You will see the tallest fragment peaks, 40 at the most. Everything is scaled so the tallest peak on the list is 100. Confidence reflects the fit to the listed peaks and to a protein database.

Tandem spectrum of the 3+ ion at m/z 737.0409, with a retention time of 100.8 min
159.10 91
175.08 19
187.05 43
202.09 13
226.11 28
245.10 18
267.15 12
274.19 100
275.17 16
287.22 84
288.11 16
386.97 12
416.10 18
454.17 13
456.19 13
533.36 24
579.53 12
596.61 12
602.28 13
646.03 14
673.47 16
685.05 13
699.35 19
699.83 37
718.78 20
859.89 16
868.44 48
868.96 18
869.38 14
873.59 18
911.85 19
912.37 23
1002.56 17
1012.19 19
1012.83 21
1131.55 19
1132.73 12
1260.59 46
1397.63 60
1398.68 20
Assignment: SVAESPQLHEEESLKEQLR
ID confidence: firm
Mods: none
Error: -0.6 ppm
Bonds covered: 11 of 18
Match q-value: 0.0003
Order taken from the database: S1-V2, A3-E4, P6-L8, S13-L14, K15-E16, Q17-L18
Fragment matches:
159.10	a2
175.08	y1
187.05	b2
416.10	y3
456.19	b5-H2O
579.53	y14(3+)
673.47	y5
699.83	y11(2+)
859.89	y14-NH3(2+) or y14-H2O(2+)
868.44	y14(2+)
873.59	y7
912.37	y15(2+)
1002.56	y8
1012.19	y17(2+)
1131.55	y9
1132.73	y9 iso1
1260.59	y10
1397.63	y11
1398.68	y11 iso1

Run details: The enzyme used for digestion was trypsin. MS2 fragmentation method: HCD. Fragments were measured at unit resolution, so match them within 0.5 m/z.